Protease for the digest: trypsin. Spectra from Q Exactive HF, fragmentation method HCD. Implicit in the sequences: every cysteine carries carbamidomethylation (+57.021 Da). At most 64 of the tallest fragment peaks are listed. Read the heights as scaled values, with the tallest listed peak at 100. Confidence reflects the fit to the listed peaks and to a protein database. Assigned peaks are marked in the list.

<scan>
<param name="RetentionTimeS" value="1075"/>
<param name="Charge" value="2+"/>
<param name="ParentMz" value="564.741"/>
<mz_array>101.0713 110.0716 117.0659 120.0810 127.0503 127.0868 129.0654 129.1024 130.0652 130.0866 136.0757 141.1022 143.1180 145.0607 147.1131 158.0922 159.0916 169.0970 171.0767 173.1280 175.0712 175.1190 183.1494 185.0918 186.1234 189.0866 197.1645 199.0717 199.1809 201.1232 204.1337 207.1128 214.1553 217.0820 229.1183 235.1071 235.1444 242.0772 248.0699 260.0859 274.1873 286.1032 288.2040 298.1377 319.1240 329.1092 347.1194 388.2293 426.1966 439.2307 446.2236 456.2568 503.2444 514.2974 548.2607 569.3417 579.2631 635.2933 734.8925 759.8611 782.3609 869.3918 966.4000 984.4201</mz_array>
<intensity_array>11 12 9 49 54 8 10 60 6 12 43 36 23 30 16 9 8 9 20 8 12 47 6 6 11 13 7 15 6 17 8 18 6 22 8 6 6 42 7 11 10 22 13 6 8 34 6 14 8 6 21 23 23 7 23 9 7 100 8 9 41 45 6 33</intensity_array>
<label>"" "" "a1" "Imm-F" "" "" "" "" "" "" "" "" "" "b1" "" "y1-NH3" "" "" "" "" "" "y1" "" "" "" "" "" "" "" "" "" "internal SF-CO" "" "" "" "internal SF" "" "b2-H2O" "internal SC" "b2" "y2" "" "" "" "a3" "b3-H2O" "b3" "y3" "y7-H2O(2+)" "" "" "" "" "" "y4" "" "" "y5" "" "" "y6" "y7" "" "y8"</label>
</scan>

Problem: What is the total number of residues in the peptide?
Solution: 9 amino acid residues.

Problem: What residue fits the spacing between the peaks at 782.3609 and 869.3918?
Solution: With a residue mass of 87.0320, serine (S) matches the gap of 87.0309.

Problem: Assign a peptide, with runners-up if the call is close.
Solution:
- [Carbamyl]-TDSFSCNVR (prob. 0.90)